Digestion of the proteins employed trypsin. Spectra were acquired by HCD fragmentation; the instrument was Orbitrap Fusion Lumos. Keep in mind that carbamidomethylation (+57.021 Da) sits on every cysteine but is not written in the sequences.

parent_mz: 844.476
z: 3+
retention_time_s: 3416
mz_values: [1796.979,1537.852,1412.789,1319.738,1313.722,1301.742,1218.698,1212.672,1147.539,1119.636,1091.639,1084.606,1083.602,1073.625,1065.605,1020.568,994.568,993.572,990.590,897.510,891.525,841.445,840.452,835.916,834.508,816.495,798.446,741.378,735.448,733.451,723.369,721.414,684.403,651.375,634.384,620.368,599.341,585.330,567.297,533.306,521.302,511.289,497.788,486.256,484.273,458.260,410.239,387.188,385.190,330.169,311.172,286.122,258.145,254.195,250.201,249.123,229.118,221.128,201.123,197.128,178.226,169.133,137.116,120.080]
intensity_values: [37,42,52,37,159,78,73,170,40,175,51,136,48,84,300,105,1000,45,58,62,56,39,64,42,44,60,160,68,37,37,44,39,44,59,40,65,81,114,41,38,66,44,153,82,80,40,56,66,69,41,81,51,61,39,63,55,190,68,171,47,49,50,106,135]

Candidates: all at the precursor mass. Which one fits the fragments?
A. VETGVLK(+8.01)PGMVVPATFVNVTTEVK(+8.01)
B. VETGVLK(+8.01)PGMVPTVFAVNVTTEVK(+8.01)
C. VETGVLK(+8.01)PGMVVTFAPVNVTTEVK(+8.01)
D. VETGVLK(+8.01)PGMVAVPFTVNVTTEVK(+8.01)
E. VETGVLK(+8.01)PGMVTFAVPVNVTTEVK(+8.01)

Answer: C, VETGVLK(+8.01)PGMVVTFAPVNVTTEVK(+8.01).

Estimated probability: 99%
Peak labels:
m/z 254.195: y2
m/z 585.330: y5
m/z 684.403: y6
m/z 798.446: y7
m/z 897.510: y8
m/z 994.568: y9
m/z 497.788: y9^2
m/z 1065.605: y10
m/z 533.306: y10^2
m/z 1212.672: y11
m/z 1313.722: y12
m/z 1412.789: y13
m/z 1796.979: y17
m/z 229.118: b2
m/z 330.169: b3
m/z 387.188: b4
m/z 486.256: b5
m/z 599.341: b6
m/z 735.448: b7
m/z 1020.568: b10
m/z 1119.636: b11
m/z 1218.698: b12
m/z 1319.738: b13
m/z 1537.852: b15
m/z 137.116: y1-H2O
m/z 1301.742: b13-H2O
m/z 651.375: b13-H2O^2
m/z 201.123: a2
m/z 458.260: a5
m/z 1091.639: a11
m/z 169.133: int(PV-CO)
m/z 197.128: int(PV)
m/z 221.128: int(TF-CO)
m/z 249.123: int(TF)
m/z 250.201: int(LK(+8.01))
m/z 258.145: int(TGV)
m/z 286.122: int(PGM)
m/z 311.172: int(PVN)
m/z 385.190: int(PGMV)
m/z 410.239: int(PVNV)
m/z 511.289: int(PVNVT)
m/z 120.080: imm(F)